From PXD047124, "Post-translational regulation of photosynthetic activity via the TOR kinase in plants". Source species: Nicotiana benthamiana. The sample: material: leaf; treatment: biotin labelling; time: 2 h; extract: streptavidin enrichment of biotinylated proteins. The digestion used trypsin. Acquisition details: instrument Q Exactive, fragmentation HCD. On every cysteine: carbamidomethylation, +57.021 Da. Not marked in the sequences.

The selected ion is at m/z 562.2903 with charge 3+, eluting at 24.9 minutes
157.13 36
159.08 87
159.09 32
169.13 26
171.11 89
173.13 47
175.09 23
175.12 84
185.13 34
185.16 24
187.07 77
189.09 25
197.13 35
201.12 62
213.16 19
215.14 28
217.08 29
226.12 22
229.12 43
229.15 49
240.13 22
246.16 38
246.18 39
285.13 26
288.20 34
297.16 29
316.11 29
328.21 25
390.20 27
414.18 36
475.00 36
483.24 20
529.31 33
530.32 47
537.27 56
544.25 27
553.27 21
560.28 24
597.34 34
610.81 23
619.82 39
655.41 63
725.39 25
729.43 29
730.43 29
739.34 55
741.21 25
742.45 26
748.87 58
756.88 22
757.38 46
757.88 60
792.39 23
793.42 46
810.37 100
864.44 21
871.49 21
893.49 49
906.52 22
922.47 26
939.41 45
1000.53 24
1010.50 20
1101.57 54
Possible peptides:
  GIEFHTEESPQAIVK (99%)
Molecular formula: C75H117N19O25
Mass error: +1.3 ppm
Bonds covered: 7 of 14
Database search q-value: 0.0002
Neutral mass: 1683.849 Da
Annotated peaks:
171.11	b2+
655.41	y6+
757.88	y13++
748.87	y13-H2O++
1101.57	y10+
229.15	y2-NH3+
619.82	y11++
246.18	y2+
414.18	int EFH
297.16	int PQA
328.21	y6++
1000.53	y9+
610.81	y11-H2O++
871.49	y8+